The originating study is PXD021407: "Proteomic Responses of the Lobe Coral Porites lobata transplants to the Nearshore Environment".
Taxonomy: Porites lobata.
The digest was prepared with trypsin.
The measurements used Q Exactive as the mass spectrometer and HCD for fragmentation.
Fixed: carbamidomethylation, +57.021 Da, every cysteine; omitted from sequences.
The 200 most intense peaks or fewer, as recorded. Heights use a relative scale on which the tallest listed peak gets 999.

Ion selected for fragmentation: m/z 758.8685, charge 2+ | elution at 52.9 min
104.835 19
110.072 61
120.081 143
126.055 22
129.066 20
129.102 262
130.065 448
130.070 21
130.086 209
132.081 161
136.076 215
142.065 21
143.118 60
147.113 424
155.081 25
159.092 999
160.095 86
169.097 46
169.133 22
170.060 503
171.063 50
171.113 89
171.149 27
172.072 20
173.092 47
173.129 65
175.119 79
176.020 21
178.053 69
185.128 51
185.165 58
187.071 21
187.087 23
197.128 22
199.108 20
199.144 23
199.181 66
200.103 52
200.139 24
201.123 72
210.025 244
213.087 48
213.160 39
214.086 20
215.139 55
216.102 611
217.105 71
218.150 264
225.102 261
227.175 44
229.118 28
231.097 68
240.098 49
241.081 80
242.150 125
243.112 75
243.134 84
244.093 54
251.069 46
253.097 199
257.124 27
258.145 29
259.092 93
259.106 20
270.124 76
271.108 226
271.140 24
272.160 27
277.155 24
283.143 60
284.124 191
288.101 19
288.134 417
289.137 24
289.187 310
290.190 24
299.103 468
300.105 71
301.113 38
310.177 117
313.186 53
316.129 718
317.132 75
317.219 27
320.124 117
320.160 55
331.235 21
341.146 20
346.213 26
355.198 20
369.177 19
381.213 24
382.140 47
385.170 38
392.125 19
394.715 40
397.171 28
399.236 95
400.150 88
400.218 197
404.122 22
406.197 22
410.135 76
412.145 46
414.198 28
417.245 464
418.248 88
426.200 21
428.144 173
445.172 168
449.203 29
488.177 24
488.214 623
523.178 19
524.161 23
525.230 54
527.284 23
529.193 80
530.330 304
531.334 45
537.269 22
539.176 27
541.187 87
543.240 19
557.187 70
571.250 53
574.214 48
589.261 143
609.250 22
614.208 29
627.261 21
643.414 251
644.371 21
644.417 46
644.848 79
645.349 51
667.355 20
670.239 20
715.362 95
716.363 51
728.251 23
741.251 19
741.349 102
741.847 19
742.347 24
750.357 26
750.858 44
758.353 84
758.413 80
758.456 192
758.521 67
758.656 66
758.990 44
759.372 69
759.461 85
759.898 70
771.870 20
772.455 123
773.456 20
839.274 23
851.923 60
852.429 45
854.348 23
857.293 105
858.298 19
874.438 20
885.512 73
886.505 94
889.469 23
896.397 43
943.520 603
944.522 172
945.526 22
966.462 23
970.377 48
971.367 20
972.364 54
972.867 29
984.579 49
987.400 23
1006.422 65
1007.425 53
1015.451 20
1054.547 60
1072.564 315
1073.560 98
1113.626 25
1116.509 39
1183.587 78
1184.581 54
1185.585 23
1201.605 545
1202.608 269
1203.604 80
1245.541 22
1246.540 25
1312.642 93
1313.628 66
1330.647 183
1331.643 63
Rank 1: WEEEGNELIQAAK - 0.99
Modifications: none | Elemental formula: C66H101N17O24 | Theoretical neutral mass: 1515.7205 Da | Precursor error: +1.3 ppm | Bonds covered: 12 of 12 | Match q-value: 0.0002 | Protein: Vinculin (PLOB_00004932, A0ABN8QBZ3) | Residues: 818-830 | Protein's organism: Porites lobata | Measured neutral mass: 1515.722 Da
Assigned peaks:
159.092 imm(W)
316.129 b2
943.520 y9
1201.605 y11
417.245 y4
147.113 y1
288.134 a2
1072.564 y10
289.187 y3
530.330 y5
1202.608 y11 M+1
218.150 y2
129.102 y1-H2O
643.414 y6
130.086 y1-NH3
400.218 y4-NH3
1330.647 y12
944.522 y9 M+1
445.172 b3
242.150 int(IQ)
772.455 y7
857.293 b7-NH3
1073.560 y10 M+1
399.236 y4-H2O
886.505 y8
1312.642 y12-H2O
259.092 int(EE)
418.248 y4 M+1
160.095 imm(W) M+1
243.134 int(EL)
241.081 int(EE-H2O)
1203.604 y11 M+2
1183.587 y11-H2O
317.132 b2 M+1
201.123 y2-NH3
231.097 int(EE-CO)
1313.628 y12-NH3
199.181 int(LI-CO)
1331.643 y12 M+1
1054.547 y10-H2O
215.139 int(EL-CO)
244.093 int(NE)
1184.581 y11-H2O M+1
313.186 int(IQA)
200.103 int(QA)
970.377 b8-NH3
574.214 b4
644.417 y6 M+1
531.334 y5 M+1
227.175 int(LI)
750.858 p-NH3^2 M+1
301.113 int(EGN)
414.198 int(GNEL)
272.160 y3-NH3
750.357 p-NH3^2
290.190 y3 M+1
289.137 a2 M+1
200.139 y2-H2O
271.140 int(QAA)
987.400 b8
728.251 b6-NH3
1185.585 y11-H2O M+2
945.526 y9 M+2
187.071 int(EG)
773.456 y7 M+1
172.072 int(GN)
858.298 b7-NH3 M+1
Another precursor seems to contribute: CNEEVIQVEQLR, charge 2, m/z 758.88; its peaks: y1 175.119, b3 404.122, y5 644.371, y7 885.512, y8 984.579, y9 1113.626